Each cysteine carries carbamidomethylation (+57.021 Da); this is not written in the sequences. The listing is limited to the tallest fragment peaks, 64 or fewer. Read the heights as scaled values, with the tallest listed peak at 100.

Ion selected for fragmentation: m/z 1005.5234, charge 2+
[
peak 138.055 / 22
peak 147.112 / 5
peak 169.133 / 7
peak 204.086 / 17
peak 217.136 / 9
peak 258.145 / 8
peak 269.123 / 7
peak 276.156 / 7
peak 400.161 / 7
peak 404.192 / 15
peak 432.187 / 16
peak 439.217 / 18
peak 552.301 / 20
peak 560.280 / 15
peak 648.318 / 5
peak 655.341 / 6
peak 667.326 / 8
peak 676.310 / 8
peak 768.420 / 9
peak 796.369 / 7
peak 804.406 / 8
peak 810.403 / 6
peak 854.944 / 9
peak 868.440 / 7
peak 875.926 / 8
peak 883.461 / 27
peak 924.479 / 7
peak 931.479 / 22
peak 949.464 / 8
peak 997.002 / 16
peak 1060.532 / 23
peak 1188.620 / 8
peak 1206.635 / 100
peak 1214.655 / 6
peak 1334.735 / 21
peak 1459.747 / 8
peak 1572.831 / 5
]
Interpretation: IMGPNYKPGKKEDLYEK, confident, 99%
Mods: none
Chemical formula: C91H144N22O27S
Share of listed intensity explained: 66%
Cleavages seen: 11 of 16
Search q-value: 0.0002
Source protein: Tr-type G domain-containing protein (DPMN_107685, A0A9D4K7C8)
Residues: 423-439
Order taken from the database: I1-M2, P4-Y6, P8-K10
Fragment assignments: y(1) +K = 147.112, y(2) +E = 276.156, y(3) +Y = 439.217, y(4) +L = 552.301, y(5) +D = 667.326, y(6) +E = 796.369, y(7) +K = 924.479, y(10) +PGK = 1206.635, y(11) +K = 1334.735, y(14)++ +PNY = 854.944, y(15)++ +G = 883.461, b(6) = 676.310, b(7) +K = 804.406, b(11) = 1214.655, y(2)-H2O = 258.145, y(10)-H2O = 1188.620, a(2) = 217.136, a(6) = 648.318, precursor-NH3++ = 997.002, int(GPN) = 269.123, int(MGPN) = 400.161, int(GPNY) = 432.187, int(PGKKED) = 655.341

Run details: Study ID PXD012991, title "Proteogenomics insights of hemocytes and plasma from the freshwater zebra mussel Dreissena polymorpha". The sample derives from Dreissena polymorpha. Peptides were produced with trypsin as the protease. For these measurements the instrument was Q Exactive.